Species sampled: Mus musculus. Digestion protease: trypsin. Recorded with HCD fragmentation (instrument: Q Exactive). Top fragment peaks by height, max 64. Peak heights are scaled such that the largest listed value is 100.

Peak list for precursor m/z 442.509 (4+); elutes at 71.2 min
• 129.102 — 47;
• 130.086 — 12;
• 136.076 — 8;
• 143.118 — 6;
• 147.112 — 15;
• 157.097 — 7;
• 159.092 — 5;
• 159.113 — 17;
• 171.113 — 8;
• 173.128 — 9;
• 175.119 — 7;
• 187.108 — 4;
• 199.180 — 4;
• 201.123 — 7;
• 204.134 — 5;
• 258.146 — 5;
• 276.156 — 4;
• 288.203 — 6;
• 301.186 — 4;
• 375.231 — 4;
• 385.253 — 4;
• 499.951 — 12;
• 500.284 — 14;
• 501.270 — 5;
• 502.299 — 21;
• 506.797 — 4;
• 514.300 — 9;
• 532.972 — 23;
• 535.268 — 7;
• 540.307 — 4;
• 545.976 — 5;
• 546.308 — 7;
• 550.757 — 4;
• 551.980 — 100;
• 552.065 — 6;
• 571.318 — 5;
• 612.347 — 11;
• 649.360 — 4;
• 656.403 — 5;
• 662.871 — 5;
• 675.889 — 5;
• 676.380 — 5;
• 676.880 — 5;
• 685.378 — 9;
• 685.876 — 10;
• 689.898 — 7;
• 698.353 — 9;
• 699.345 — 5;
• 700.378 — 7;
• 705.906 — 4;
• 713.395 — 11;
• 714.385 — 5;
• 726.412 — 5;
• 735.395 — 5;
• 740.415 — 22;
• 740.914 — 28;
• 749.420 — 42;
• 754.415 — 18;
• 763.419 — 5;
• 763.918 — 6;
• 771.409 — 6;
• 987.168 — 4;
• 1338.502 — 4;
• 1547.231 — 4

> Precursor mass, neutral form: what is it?
Evaluating 4 × (m/z − 1.00728) gives 1766.007 Da.

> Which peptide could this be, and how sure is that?
* LGVSIREELLRPQEK, probability 99%

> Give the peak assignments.
ion	m/z
y1-H2O+	129.102
y1-NH3+	130.086
a2+	143.118
y1+	147.112
internal-GV	157.097
internal-VS-CO	159.113
b2+	171.113
internal-SI-CO	173.128
internal-VS	187.108
internal-SI	201.123
y2-H2O+	258.146
y2+	276.156
y12+++	499.951
y12+++ iso1	500.284
y4+	501.270
y8++	506.797
y13+++	532.972
y14+++	551.980
y9++	571.318
y10++	649.360
y11++	705.906
y12-H2O++	740.415
y12-NH3++	740.914
y12++	749.420